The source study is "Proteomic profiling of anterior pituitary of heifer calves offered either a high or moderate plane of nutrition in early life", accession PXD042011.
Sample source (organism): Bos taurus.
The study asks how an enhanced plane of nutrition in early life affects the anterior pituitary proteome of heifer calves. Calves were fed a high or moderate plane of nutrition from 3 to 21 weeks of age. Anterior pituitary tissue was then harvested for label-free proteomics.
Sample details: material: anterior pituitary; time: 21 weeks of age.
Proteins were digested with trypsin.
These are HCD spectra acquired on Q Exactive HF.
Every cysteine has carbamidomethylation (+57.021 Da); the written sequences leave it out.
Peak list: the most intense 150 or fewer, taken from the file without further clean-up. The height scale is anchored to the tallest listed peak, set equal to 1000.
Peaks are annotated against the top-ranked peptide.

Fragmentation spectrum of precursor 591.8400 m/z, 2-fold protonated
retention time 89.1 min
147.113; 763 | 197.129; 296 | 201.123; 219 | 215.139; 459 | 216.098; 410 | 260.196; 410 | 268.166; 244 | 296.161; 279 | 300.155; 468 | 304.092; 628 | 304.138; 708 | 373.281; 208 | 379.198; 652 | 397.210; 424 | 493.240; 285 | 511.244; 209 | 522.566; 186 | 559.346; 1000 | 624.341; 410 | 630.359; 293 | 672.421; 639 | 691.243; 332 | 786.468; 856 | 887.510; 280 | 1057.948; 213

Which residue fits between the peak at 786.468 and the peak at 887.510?
Gap: 101.042 | Match: threonine (T) | Residue mass: 101.048

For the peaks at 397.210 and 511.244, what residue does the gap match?
The spacing comes out at 114.034. That corresponds to asparagine (N), residue mass 114.043.

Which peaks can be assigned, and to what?
y1 at 147.113 | int. LT-18 at 197.129 | int. LT at 215.139 | int. TN at 216.098 | y2 at 260.196 | a3 at 268.166 | b3 at 296.161 | int. IGE at 300.155 | y3 at 373.281 | b4-18 at 379.198 | b4 at 397.210 | b5-18 at 493.240 | b5 at 511.244 | y5 at 559.346 | b6 at 624.341 | y6 at 672.421 | y7 at 786.468 | y8 at 887.510

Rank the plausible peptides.
(-17.03)-QALTNIGEILK, probability 0.99

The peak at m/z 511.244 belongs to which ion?
mz=511.244; ion=b5; description=the first 5 residues (QALTN), charge 1+

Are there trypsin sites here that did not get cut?
None present.

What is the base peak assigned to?
mz=559.346; ion=y5; description=the last 5 residues (GEILK), charge 1+